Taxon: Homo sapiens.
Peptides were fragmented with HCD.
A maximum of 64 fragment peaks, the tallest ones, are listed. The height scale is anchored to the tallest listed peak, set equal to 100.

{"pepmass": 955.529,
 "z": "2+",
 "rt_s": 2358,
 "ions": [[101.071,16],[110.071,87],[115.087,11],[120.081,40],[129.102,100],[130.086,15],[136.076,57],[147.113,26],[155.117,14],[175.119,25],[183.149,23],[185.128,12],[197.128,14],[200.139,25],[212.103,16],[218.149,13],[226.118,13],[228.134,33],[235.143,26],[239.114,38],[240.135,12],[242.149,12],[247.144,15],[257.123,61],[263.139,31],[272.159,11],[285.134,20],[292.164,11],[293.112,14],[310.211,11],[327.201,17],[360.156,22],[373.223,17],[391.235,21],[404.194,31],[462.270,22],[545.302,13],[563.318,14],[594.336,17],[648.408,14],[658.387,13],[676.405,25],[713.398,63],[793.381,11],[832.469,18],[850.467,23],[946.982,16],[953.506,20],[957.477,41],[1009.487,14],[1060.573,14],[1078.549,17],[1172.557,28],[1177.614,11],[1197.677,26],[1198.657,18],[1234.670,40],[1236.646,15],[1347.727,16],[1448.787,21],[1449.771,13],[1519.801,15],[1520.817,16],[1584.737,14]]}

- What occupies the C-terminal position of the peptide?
  Threonine, i.e. T.

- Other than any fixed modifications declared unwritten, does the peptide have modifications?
  No, nothing to report.

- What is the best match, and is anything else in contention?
  KYVATLGVEVHPLVFHT
P(correct): 99%

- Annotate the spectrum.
  257.123 y2, 404.194 y3, 713.398 y6, 850.467 y7, 1078.549 y9, 1177.614 y10, 1234.670 y11, 1347.727 y12, 1448.787 y13, 1519.801 y14, 292.164 b2, 391.235 b3, 462.270 b4, 563.318 b5, 676.405 b6, 1197.677 b11, 239.114 y2-H2O, 1060.573 y9-H2O, 373.223 b3-H2O, 545.302 b5-H2O, 658.387 b6-H2O, 648.408 a6, 235.143 int(YV-CO), 247.144 int(VF), 263.139 int(YV), 272.159 int(VAT), 285.134 int(FH), 310.211 int(PLV), 594.336 int(PLVFH), 110.071 immonium H, 120.081 immonium F, 136.076 immonium Y, 1520.817 y14 M+1

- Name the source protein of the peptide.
  GTP-binding nuclear protein Ran (RAN, P62826), residues 38 to 54.